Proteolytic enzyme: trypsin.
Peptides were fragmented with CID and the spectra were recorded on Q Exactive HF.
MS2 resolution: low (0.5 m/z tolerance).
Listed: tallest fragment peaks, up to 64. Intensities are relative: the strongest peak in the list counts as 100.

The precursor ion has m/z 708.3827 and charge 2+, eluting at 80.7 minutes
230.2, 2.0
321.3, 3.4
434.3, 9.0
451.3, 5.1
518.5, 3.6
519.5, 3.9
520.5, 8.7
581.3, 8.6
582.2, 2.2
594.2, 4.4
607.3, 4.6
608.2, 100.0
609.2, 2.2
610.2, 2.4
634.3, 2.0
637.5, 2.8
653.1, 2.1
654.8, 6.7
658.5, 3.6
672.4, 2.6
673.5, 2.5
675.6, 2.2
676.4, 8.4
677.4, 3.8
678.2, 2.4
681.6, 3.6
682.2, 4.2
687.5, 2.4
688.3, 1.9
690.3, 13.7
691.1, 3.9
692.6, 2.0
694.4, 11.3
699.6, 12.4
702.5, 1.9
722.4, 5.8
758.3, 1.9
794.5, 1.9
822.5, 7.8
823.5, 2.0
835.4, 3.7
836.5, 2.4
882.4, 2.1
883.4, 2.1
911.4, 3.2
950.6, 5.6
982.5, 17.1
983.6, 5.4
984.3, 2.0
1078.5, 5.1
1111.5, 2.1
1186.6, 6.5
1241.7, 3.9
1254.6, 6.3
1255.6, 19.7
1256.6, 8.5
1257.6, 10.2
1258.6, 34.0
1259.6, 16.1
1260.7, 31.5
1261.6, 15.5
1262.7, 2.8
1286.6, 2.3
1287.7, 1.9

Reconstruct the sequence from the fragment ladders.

A neutral mass of 1414.751 Da follows from the precursor at m/z 708.3827 with charge 2+.

From the C-terminus, the y series, with water plus one proton (19.018) as its origin:
y 594.2: +575.2 = a stretch that the mass alone does not identify
y 722.4: +128.2 = Q
y 835.4: +113.0 = L/I
y 982.5: +147.1 = F
Going from the last y ion to the whole peptide (MH+): 433.3 = E with the terminal +304.21

In the b series, reading runs from the N-terminus and begins at a proton (1.007):
b1 434.3: +433.3 = E with the terminal +304.21
b2 581.3: +147.0 = F
b3 694.4: +113.1 = L/I
b4 822.5: +128.1 = Q
b5 950.6: +128.1 = Q
b6 1078.5: +127.9 = Q
b7 1241.7: +163.2 = Y
What is left from the last b ion to MH+ less water: 156.0 = R

Sequence matched: [TMTpro]-EFLQQQYR (theoretical mass 1414.753 Da). Telling L from I takes more than these masses.

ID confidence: very strong
Peak annotations: {"b1": 434.3, "b2": 581.3, "b2 13C": 582.2, "y4": 594.2, "b3-H2O": 676.4, "b3-H2O 13C": 677.4, "b3": 694.4, "precursor-H2O++": 699.6, "y5": 722.4, "a4": 794.5, "b4": 822.5, "b4 13C": 823.5, "y6": 835.4, "y6 13C": 836.5, "b5": 950.6, "y7": 982.5, "y7 13C": 983.6, "b6": 1078.5, "b7": 1241.7}